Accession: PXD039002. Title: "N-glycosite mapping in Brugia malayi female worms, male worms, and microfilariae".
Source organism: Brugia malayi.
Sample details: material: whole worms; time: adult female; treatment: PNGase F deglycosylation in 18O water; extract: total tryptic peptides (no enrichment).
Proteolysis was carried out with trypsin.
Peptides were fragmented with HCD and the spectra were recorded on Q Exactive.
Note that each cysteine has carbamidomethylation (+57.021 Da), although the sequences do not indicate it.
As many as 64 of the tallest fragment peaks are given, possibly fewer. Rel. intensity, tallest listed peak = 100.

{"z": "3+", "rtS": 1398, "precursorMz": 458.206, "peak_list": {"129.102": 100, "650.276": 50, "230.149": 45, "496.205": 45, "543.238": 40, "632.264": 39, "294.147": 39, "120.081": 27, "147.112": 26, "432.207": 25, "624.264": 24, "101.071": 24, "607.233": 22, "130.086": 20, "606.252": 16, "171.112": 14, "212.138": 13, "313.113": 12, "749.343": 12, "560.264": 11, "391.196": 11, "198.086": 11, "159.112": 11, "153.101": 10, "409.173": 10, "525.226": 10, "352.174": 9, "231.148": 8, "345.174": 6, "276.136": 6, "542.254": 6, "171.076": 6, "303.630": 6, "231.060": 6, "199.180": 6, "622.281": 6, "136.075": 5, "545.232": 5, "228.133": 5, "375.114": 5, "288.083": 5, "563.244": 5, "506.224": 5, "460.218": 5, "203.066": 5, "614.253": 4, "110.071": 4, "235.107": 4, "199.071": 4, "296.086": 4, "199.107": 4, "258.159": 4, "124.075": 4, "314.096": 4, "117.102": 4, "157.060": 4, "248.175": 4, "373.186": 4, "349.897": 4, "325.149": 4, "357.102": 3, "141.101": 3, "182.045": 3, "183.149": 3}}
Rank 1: KFDDGSVQSDM(ox)K
Reliability: 99%
Alternative assignments: -
Elemental formula: C56H89N15O23S | Monoisotopic mass: 1371.5976 Da | Explained intensity: 73% | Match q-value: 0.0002 | Neutral mass: 1371.596 Da
Fragment assignments:
ion	m/z
immonium Q	101.071
immonium F	120.081
y1-H2O	129.102
y1-NH3	130.086
y1	147.112
int(SD)	203.066
int(VQ)	228.133
y2-CH4SO	230.149
int(DD)	231.060
a2	248.175
b2-H2O	258.159
y2-H2O	276.136
int(DDG)	288.083
y2	294.147
y5-H2O(2+)	303.630
y3-CH4SO	345.174
b3-H2O	373.186
int(DDGS)	375.114
b3	391.196
y3	409.173
y4-CH4SO	432.207
y4	496.205
b4	506.224
b5-H2O	545.232
y5-CH4SO	560.264
b5	563.244
y5-H2O	606.252
y5-NH3	607.233
a6	622.281
y5	624.264
b6-H2O	632.264
b6	650.276
b7	749.343